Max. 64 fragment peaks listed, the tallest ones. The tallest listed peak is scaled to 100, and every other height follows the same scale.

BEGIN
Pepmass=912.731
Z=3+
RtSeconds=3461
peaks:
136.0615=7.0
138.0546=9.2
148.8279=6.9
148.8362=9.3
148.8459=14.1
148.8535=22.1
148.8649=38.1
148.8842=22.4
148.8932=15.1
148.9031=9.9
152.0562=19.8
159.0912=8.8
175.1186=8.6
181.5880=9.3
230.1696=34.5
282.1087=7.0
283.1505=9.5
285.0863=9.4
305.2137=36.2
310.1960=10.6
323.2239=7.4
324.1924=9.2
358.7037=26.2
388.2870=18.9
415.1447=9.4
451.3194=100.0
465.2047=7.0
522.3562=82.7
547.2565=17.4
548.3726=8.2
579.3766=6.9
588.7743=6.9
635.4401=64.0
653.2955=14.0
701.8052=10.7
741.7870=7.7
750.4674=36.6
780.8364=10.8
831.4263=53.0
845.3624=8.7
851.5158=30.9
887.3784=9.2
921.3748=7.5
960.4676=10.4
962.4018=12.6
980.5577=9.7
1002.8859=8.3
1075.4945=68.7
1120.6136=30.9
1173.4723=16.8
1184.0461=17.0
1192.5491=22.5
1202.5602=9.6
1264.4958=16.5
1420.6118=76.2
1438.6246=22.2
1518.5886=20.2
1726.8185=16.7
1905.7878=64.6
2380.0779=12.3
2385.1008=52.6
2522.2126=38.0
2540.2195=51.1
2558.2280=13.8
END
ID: (tmtpro)-GRES(ph)DEDTEDAS(ph)ETDLAK(tmtpro) (99%)
Taxon: Mus musculus; Residues whose order the peaks leave open: G1-E3, S4-D5, E6-D7, T8-D10, A11-S12
Peaks accounted for: 305.2137 is intact tag, 324.1924 is b3^2, 358.7037 is b4-H3PO4^2, 451.3194 is y1, 465.2047 is b5^2, 522.3562 is y2, 588.7743 is b8-H3PO4^2, 635.4401 is y3, 653.2955 is b9-H3PO4^2, 750.4674 is y4, 831.4263 is b5-H3PO4, 851.5158 is y5, 960.4676 is b6-H3PO4, 980.5577 is y6, 1075.4945 is b7-H3PO4, 1120.6136 is y8-H3PO4, 1173.4723 is b7, 1420.6118 is b10-H3PO4, 1518.5886 is b10, 1905.7878 is y14-NH3

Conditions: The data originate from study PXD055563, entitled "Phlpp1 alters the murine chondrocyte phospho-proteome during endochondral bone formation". The sample was sourced from Mus musculus. Recorded for this sample: material: chondrocytes; extract: phosphopeptide enriched (Fe-NTA); fraction: 12. Cleaved with trypsin. Note that the instrument was Orbitrap Fusion Lumos.